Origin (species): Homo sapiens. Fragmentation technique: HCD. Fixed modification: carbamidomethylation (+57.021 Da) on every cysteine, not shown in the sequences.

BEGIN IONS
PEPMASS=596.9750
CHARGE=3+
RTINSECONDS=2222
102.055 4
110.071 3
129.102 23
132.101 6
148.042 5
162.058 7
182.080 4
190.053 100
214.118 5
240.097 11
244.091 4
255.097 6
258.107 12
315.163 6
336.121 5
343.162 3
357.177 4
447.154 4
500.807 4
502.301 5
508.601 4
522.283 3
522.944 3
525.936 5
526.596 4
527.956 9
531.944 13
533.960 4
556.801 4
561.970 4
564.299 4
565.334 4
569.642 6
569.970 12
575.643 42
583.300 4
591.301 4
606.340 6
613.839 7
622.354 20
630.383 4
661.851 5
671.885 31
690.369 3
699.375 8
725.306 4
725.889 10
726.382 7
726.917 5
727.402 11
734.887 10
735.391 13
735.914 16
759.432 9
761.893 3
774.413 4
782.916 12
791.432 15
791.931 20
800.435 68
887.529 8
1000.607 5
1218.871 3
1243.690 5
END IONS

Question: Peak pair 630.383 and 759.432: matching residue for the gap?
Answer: The step is 129.049; glutamate (E) has residue mass 129.043 and matches it.

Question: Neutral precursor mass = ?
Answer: Subtract 1.00728 from the m/z and multiply the result by 3: 1787.903 Da.

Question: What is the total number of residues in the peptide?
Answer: The peptide has 15 residues.

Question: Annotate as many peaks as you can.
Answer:
102.055,imm. E
132.101,y1
162.058,a1
190.053,b1
214.118,internal-VN
240.097,internal-EQ-H2O
244.091,internal-NE
255.097,b2-CH4SO
258.107,internal-EQ
315.163,internal-EKG
343.162,internal-VNE
357.177,internal-EQV
447.154,b3
500.807,y9++
502.301,y5
533.960,y14+++
565.334,y10++
575.643,parent-CH4SO+++
591.301,parent-NH3+++
613.839,y11-NH3++
622.354,y11++
630.383,y6
671.885,y12++
725.306,b6-CH4SO
726.917,y13-H2O++
727.402,y13-NH3++
735.914,y13++
759.432,y7
791.432,y14-H2O++
791.931,y14-NH3++
800.435,y14++
887.529,y8
1000.607,y9
1243.690,y11

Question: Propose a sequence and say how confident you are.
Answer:
1) [+42.0106]-M[+15.9949]EQVNELKEKGNKAL - firm, 99%